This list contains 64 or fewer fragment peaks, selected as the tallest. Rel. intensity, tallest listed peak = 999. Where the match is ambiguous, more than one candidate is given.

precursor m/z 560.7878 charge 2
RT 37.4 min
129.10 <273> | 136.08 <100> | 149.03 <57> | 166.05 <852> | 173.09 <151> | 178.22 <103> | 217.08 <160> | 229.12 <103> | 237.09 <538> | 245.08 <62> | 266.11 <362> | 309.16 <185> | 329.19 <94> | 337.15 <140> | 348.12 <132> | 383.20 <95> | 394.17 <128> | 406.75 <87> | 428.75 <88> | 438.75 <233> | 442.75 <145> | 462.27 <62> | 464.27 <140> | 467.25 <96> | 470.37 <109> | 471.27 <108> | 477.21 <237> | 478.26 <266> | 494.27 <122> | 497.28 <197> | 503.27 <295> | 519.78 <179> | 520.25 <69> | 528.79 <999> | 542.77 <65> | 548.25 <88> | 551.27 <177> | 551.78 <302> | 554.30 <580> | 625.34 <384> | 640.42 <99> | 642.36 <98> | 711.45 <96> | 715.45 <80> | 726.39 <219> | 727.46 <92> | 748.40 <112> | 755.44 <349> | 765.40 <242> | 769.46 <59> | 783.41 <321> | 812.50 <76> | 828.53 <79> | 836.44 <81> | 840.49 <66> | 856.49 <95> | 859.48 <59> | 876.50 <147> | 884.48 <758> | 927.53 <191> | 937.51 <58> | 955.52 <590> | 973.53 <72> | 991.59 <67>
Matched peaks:
y1 +M(ox)	166.05
y2 +A	237.09
y6	748.40
y7 +K	876.50
y7++	438.75
y8++ +E	503.27
b2 +DE	245.08
b5 +KRL	642.36
b6 +L	755.44
b7 +E	884.48
b7++	442.75
b8 +A	955.52
b8++	478.26
y2-CH4SO	173.09
y3-H2O	348.12
y7-CH4SO	812.50
y7-CH4SO++	406.75
y8-CH4SO++	471.27
y8-H2O++	494.27
b8-H2O	937.51
a2	217.08
a7	856.49
a8	927.53
prec-CH4SO++	528.79
prec-H2O++	551.78
Candidate peptides:
1. DEKRLLEAM(ox) 0.99
Modified residues: oxidation on M9
Formula: C46H81N13O17S
Monoisotopic mass: 1119.5594 Da
Error: +1.5 ppm
Cleavages seen: 7 of 8
From protein: 5'-3' exoribonuclease 1 (XRN1, Q8IZH2)
Location: 570-578
Protein's organism: Homo sapiens

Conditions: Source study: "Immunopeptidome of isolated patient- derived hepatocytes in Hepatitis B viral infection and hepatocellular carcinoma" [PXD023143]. Sample source (organism): Homo sapiens. No protease was added before measurement. Setup: Orbitrap Fusion Lumos, HCD.